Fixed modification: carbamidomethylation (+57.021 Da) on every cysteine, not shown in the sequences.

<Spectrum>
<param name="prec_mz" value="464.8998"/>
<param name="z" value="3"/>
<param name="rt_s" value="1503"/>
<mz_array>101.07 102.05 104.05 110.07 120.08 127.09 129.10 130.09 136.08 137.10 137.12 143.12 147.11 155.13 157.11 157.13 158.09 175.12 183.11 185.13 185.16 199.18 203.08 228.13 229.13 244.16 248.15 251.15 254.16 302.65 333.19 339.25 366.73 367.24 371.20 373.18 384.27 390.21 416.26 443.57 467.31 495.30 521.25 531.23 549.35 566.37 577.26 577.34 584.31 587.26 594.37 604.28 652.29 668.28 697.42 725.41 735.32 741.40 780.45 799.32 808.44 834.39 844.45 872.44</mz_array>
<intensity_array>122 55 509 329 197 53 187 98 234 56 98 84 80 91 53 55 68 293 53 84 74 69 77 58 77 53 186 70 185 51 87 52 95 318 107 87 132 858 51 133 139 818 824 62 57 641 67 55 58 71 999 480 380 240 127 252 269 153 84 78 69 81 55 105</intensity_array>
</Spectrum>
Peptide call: RPIQVM(+15.99)MMGSAR (0.90); alternatively RPIQVMM(+15.99)MGSAR (0.05)
The doubt is over which residue is modified.
Monoisotopic mass: 1391.6836 Da | Mass error: -4.3 ppm | Matched intensity: 67% | Precursor neutral mass: 1391.678 Da
Interpreted peaks under the best match: 101.07 is Imm-Q, 104.05 is Imm-M, 157.11 is y1-H2O+, 158.09 is y1-NH3+, 175.12 is y1+, 228.13 is QV internal, 229.13 is y2-NH3+, 248.15 is b4++, 254.16 is b2+, 333.19 is y3+, 339.25 is a3+, 367.24 is b3+, 371.20 is b6++, 373.18 is y4-NH3+, 390.21 is y4+, 443.57 is precursor-CH4SO+++, 467.31 is a4+, 495.30 is b4+, 521.25 is y5+, 566.37 is a5+, 577.34 is b5-NH3+, 594.37 is b5+, 652.29 is y6+, 735.32 is y7-CH4SO+, 741.40 is b6+, 799.32 is y7+, 808.44 is b7-CH4SO+, 834.39 is y8-CH4SO+, 844.45 is a7+, 872.44 is b7+

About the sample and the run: Material from Homo sapiens was analysed. Recorded for this sample: strain: HEK293; material: cells; extract: total proteome; method: SILAC labelling; fraction: 13. The sample was digested using trypsin. Fragmentation was done with HCD.